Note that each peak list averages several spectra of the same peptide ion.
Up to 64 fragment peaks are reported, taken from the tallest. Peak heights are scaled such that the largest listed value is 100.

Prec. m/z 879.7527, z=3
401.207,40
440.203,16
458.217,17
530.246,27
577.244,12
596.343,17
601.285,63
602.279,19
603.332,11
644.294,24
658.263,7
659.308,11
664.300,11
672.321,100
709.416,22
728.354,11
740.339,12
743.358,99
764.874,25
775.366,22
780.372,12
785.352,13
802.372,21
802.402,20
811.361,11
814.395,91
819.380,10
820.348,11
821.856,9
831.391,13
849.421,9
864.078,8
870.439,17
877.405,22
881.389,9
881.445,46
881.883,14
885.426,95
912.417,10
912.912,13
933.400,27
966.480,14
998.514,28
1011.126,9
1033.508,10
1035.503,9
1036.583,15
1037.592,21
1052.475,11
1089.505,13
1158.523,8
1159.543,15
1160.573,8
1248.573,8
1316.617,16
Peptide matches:
  LDAGTWGTMGVGLGYC[Carbamidomethyl]IAAAAAEPER (confidence 0.99)
Modifications: carbamidomethylation on C16
Monoisotopic mass: 2636.2363 Da
Intensity explained: 56%
Order not fixed by the main ion series: L1-T5, G7-T8, G10-G14, Y15-C16, P24-R26
Assigned peaks: 672.321 is y6, 743.358 is y7, 885.426 is y9, 814.395 is y8, 601.285 is y5, 401.207 is y3, 998.514 is y10, 933.400 is b9, 530.246 is y4, 644.294 is b6, 802.372 is b8, 602.279 is y5 13C, 458.217 is b5, 440.203 is b5-H2O, 1316.617 is b14

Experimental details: Sample species: Zea mays. MS/MS fragmentation: CID.